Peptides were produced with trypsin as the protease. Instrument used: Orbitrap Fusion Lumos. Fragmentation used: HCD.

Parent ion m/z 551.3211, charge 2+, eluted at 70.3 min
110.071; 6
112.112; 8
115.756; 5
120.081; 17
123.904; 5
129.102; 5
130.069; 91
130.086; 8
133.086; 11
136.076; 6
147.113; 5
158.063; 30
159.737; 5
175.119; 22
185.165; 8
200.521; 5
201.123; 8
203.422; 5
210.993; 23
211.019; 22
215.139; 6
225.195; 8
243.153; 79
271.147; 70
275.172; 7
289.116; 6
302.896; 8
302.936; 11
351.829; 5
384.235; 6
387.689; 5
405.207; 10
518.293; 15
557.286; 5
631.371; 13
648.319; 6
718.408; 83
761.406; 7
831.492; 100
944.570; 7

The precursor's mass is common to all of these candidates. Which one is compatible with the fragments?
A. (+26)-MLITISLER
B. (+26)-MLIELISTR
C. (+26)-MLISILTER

It's C: (+26)-MLISILTER.

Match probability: 85%
Fragment assignments: 175.119 -> y1; 405.207 -> y3; 518.293 -> y4; 631.371 -> y5; 718.408 -> y6; 831.492 -> y7; 944.570 -> y8; 158.063 -> b1; 271.147 -> b2; 130.069 -> a1; 243.153 -> a2; 201.123 -> int IS; 215.139 -> int LT